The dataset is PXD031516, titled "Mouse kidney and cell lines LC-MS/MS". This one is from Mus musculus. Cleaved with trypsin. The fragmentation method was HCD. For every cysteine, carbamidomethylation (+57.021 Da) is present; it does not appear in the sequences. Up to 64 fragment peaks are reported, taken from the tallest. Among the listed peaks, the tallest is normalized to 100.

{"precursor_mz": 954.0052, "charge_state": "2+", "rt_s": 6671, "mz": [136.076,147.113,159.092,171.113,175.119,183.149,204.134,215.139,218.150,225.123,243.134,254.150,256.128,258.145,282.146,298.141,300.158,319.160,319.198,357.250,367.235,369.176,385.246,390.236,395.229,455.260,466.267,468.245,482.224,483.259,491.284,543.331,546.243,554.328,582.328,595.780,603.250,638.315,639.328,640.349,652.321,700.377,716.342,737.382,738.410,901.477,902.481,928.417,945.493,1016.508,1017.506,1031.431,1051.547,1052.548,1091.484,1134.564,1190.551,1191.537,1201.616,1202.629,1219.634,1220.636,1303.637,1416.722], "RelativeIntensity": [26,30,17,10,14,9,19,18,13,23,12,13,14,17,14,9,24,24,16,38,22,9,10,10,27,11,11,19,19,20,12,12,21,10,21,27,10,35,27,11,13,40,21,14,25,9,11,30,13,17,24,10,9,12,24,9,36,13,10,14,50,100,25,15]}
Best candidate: RDAMELPDYVLLTATAK
Match confidence: firm, 99%
Modified residues: none
Formula: C84H139N21O27S
Monoisotopic mass: 1905.9870 Da
Source protein: Liprin-beta-1 (Ppfibp1, Q8C8U0)
Taxon: Mus musculus
Observed mass: 1905.996 Da
Residues whose order the peaks leave open: R1-L6, P7-D8
Peak assignments:
  136.076 imm. Y
  147.113 y1
  218.150 y2
  319.198 y3
  390.236 y4
  491.284 y5
  546.243 b9²⁺
  595.780 b10²⁺
  652.321 b11²⁺
  716.342 b6
  928.417 b8
  945.493 parent-NH3²⁺
  1091.484 b9
  1190.551 b10
  1303.637 b11
  1416.722 b12